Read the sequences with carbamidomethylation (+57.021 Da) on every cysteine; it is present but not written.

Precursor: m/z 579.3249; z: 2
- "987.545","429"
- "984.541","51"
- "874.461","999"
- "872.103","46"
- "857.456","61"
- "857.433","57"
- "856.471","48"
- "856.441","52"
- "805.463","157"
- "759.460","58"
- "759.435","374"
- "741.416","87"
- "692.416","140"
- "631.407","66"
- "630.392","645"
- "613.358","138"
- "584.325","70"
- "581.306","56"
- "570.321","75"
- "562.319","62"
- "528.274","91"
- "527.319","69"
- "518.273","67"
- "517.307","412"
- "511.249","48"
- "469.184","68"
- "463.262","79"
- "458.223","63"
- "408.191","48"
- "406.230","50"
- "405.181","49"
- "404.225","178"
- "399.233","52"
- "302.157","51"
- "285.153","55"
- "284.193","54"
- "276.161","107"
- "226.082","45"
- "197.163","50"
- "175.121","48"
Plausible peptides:
1. GLLDELLQTR	near certain
PTMs: none; Elemental formula: C50H88N14O17; Precursor mass error: -8.6 ppm; Share of listed intensity explained: 70%; Precursor neutral mass: 1156.635 Da; Termini: one end was not made by the enzyme; Order not fixed by the main ion series: G1-L2
Fragment assignments:
- y1, 175.121
- y2, 276.161
- b3, 284.193
- y3, 404.225
- y4, 517.307
- b5, 528.274
- precursor-H2O++, 570.321
- y5-NH3, 613.358
- y5, 630.392
- y6-H2O, 741.416
- y6, 759.435
- y7-H2O, 856.441
- y7-NH3, 857.433
- y7, 874.461
- y8, 987.545

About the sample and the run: Organism: Homo sapiens. Conditions of this sample: material: esophagogastric junction tissue. The digest was prepared with trypsin. The data come from autoflex.